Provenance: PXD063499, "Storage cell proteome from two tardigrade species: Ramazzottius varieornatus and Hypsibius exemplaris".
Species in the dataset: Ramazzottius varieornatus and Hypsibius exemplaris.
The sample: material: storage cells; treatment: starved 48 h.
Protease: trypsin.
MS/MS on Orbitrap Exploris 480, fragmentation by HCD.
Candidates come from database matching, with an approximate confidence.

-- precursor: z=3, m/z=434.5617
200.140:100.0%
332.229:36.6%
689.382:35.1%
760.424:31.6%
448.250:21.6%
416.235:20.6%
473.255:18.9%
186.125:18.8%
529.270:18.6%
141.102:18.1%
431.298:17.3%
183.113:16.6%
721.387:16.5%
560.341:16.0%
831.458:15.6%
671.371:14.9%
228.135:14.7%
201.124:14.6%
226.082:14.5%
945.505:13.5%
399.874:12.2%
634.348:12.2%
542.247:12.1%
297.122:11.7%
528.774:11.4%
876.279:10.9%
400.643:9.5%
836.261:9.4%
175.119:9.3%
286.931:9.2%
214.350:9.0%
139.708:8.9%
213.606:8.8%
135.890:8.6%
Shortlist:
1. NIENAAEEVGKK | confident, 99%
Modified residues: none
Molecular formula: C54H92N16O21
Calculated monoisotopic mass: 1300.6623 Da
Matched intensity: 62%
Protein: Uncharacterized protein (BV898_14938, A0A9X6RK89)
Species: Hypsibius exemplaris
Measured neutral mass: 1300.663 Da
Annotation:
  186.125 internal-GK
  200.140 a2
  228.135 b2
  332.229 y3
  416.235 y8^2
  431.298 y4
  473.255 y9^2
  528.774 y10-18^2
  529.270 y10-17^2
  560.341 y5
  671.371 y6-18
  689.382 y6
  760.424 y7
  831.458 y8
  945.505 y9